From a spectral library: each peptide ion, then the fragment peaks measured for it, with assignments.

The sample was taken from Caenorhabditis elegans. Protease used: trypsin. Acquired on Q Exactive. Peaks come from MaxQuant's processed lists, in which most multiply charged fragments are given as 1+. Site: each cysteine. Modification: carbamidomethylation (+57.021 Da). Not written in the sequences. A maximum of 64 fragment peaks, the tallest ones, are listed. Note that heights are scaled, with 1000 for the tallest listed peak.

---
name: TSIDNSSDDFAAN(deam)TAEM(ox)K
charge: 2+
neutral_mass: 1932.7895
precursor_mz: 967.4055
x: [141.934, 154.309, 158.769, 159.155, 189.087, 195.210, 224.652, 232.555, 248.462, 277.106, 284.160, 294.148, 423.189, 441.253, 494.228, 531.272, 595.274, 710.307, 781.340, 852.384, 993.754, 1316.543, 1633.669]
ab: [175, 166, 162, 192, 596, 173, 143, 149, 150, 165, 370, 1000, 185, 222, 473, 191, 412, 761, 457, 574, 189, 229, 202]
ann: [null, null, null, null, "b2", null, null, null, null, null, "b3-18", "y2", "y3", null, "y4", null, "y5", "y6", "y7", "y8", null, "y12", null]
Posterior probability: 0.99